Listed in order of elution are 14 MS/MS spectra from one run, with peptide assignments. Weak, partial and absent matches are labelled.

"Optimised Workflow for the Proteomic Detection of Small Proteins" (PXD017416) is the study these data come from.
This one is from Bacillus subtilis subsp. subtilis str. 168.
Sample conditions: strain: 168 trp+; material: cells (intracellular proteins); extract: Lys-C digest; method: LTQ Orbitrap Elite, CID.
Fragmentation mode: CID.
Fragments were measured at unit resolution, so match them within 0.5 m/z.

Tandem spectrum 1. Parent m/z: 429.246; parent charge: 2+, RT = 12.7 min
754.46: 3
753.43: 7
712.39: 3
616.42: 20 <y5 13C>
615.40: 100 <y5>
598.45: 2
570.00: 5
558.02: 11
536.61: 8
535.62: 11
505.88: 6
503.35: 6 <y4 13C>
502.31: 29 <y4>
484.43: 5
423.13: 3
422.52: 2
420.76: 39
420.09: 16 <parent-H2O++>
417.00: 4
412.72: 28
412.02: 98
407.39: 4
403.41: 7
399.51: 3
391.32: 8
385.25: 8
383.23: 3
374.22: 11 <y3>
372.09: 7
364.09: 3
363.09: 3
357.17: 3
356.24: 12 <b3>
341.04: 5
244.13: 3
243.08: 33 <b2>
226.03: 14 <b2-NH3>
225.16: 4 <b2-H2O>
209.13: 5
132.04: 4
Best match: NQLQNLK
Chance of being right: 0.99

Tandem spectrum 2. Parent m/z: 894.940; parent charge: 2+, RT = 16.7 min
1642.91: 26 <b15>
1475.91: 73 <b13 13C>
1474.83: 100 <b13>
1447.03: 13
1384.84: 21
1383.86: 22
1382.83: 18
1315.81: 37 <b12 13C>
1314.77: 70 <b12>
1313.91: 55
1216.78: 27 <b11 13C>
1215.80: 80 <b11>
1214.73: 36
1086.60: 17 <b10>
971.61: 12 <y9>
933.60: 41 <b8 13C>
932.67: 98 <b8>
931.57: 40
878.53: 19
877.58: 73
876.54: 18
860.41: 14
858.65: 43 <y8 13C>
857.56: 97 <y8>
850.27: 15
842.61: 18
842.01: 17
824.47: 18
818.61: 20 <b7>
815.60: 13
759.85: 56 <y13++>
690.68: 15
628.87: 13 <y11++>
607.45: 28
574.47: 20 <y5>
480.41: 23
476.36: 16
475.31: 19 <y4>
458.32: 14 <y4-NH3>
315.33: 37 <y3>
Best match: AAQYVRQ(deam)NPGEVC(cam)PAK
Chance of being right: 0.70
Other candidates: AAQ(deam)YVRQNPGEVC(cam)PAK 0.15; AAQYVRQN(deam)PGEVC(cam)PAK 0.05

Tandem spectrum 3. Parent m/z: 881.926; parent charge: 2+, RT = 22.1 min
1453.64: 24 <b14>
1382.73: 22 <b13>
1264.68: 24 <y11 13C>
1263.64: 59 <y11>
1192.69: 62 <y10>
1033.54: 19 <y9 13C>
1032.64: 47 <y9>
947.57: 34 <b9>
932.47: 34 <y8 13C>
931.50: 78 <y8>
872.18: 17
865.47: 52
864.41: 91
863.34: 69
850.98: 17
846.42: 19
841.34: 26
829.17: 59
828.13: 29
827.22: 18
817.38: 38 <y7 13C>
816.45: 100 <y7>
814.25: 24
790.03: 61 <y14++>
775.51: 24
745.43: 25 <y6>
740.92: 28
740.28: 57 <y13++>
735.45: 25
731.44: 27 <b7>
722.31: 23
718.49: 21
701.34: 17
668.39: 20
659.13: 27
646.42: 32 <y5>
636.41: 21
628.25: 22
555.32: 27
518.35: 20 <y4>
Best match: IAVSEAC(cam)TN(deam)AVQHAYK
Chance of being right: 0.98

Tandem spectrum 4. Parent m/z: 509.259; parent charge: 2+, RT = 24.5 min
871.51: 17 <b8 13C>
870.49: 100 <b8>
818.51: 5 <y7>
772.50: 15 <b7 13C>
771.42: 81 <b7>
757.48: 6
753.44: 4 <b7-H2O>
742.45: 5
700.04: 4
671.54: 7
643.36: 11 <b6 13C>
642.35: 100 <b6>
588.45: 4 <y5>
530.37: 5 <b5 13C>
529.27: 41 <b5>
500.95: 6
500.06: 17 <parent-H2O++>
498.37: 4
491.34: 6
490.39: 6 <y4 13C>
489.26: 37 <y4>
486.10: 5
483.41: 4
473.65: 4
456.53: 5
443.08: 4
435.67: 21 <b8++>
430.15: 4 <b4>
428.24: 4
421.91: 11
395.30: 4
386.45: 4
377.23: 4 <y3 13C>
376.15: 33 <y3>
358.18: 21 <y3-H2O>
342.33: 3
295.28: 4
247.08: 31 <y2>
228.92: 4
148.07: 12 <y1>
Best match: AKDDVIEVE
Chance of being right: 0.99

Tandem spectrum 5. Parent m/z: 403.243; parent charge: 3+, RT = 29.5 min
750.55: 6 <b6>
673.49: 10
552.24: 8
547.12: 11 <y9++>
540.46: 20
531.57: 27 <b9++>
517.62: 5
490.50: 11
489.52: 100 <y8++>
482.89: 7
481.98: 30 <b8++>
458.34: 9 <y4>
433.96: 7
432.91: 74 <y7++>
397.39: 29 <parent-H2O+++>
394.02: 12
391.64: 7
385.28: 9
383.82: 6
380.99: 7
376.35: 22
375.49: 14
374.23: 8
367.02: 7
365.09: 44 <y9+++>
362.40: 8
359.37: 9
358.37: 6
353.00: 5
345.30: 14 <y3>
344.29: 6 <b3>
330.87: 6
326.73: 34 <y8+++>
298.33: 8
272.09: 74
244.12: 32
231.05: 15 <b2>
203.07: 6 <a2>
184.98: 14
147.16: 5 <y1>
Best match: DDIIRHIVVK
Chance of being right: 0.99

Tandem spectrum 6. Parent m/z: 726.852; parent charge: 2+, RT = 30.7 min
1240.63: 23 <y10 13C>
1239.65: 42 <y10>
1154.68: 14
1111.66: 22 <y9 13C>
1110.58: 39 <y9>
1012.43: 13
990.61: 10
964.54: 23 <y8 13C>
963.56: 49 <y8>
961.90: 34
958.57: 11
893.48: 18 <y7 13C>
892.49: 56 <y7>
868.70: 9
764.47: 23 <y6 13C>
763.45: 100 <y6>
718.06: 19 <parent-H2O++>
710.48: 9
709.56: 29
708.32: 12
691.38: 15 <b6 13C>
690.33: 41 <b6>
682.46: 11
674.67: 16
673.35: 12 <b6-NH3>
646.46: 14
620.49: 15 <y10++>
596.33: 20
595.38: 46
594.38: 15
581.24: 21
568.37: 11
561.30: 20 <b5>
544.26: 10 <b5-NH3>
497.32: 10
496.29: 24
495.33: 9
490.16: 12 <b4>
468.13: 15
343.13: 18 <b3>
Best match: NVEFAEPVQEYK
Chance of being right: 0.90

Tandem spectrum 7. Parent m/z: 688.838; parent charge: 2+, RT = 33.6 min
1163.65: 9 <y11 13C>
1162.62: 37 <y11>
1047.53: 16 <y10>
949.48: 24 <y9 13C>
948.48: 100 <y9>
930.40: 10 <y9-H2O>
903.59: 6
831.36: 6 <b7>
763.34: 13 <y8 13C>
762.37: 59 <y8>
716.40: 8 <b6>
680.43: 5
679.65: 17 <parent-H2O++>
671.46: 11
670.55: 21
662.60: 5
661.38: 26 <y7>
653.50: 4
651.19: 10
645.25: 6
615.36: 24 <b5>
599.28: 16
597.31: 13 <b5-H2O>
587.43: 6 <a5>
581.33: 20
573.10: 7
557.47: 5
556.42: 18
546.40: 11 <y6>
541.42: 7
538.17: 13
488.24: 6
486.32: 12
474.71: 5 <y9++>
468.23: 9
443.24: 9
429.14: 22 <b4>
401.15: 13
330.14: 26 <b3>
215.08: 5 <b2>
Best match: TLDVWTDGSTGPK
Chance of being right: 0.99

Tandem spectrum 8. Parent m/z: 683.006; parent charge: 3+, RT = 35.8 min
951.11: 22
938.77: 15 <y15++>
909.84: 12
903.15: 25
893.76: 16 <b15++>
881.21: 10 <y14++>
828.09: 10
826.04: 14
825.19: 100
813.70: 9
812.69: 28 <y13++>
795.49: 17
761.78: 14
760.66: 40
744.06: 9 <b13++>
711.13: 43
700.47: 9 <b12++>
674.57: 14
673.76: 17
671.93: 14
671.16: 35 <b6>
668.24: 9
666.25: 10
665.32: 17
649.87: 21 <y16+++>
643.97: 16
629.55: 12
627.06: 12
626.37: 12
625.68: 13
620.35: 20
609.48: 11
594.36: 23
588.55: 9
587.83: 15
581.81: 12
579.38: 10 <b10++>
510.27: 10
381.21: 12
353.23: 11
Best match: VADHTFSRNELESWLNK as its M+1 isotope
Chance of being right: 0.95

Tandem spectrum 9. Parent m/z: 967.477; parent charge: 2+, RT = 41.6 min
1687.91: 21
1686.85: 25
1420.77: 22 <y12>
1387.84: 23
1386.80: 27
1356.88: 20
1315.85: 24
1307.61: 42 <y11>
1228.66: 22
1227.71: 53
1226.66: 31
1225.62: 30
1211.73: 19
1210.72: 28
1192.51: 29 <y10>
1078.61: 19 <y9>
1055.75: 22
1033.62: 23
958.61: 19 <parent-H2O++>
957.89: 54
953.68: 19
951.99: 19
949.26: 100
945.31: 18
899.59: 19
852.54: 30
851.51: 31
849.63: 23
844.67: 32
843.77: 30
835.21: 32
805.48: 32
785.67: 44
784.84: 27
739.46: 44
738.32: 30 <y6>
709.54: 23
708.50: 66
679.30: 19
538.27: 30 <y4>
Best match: LVTEALDNNPQ(deam)SIEDFK
Chance of being right: 0.50
Other candidates: LVTEALDNN(deam)PQSIEDFK 0.30

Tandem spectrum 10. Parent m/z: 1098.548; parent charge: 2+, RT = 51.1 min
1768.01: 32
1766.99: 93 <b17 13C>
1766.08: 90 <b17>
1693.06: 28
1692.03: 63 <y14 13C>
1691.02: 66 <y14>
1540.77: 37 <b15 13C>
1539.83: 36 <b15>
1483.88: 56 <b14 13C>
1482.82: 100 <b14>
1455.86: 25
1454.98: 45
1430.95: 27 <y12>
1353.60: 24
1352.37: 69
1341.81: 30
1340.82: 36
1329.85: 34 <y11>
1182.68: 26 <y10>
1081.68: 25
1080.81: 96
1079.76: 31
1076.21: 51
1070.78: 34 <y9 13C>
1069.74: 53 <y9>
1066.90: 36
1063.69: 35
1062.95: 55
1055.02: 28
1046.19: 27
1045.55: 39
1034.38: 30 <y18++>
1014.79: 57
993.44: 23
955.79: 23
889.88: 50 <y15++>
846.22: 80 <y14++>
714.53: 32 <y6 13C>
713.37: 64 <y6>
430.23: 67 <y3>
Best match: GAGTMSPYTFLRSIGPEPWK as its M+1 isotope
Chance of being right: 0.99

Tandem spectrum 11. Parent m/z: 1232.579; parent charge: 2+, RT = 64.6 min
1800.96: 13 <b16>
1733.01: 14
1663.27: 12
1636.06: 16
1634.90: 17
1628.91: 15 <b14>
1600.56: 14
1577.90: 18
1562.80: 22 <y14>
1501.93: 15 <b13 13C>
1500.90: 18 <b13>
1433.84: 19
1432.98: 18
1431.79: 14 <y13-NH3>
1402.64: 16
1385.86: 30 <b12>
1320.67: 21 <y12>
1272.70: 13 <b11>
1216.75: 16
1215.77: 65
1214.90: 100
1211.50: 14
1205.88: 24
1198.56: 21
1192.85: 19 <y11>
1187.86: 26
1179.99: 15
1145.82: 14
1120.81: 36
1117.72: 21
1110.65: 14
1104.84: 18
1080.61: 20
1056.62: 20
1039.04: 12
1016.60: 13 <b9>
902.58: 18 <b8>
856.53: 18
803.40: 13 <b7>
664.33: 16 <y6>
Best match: MSDLLQDVNQQLDQTANTLEST
Chance of being right: 0.90

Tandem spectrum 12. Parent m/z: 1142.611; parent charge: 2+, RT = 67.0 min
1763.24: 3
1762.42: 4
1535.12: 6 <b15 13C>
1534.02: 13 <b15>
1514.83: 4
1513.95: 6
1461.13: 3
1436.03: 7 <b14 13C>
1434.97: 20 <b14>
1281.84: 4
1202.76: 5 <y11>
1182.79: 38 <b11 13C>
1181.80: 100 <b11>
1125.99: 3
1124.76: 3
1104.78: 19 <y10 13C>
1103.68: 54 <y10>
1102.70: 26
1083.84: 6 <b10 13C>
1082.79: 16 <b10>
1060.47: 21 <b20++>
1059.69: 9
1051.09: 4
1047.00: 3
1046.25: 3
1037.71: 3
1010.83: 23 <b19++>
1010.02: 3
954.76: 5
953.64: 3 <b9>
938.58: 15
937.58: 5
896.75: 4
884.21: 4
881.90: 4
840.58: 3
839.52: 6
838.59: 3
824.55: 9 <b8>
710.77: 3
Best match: AGIERALLEEVPGVVEVEQ(deam)VF
Chance of being right: 0.60
Other candidates: AGIERALLEEVPGVVEVEQVF as its M+1 isotope 0.15

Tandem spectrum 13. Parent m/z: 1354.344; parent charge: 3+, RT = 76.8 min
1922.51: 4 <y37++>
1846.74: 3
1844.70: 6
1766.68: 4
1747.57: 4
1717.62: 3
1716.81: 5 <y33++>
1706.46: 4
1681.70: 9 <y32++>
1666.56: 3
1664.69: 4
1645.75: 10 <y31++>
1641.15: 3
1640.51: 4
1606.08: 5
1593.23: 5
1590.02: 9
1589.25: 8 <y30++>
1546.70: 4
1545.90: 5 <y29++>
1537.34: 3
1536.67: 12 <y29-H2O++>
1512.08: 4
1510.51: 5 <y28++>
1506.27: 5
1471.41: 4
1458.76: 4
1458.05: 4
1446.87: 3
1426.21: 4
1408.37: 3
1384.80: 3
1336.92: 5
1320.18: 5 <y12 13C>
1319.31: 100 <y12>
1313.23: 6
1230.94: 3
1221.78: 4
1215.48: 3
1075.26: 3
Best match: ESIAQVAAISAADEEVGSLIAEAMERVGNDDVITIEESK as its M+1 isotope
Chance of being right: 0.60

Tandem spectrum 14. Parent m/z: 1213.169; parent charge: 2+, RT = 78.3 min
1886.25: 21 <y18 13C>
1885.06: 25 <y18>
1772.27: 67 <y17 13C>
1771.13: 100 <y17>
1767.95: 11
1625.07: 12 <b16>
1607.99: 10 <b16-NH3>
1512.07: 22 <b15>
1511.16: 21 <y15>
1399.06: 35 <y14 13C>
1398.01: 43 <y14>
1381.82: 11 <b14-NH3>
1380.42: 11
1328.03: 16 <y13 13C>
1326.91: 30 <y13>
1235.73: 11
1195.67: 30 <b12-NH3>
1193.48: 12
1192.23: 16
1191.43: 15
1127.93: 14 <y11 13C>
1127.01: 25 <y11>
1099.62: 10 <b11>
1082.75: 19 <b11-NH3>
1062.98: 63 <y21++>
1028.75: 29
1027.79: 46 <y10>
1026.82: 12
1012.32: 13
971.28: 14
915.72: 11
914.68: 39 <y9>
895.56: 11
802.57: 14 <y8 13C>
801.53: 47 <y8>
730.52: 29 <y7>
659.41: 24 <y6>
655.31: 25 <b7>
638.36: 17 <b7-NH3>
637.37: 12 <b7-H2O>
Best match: SVDPAANPYLALSVLLAAGLD(cam)GIK
Chance of being right: 0.65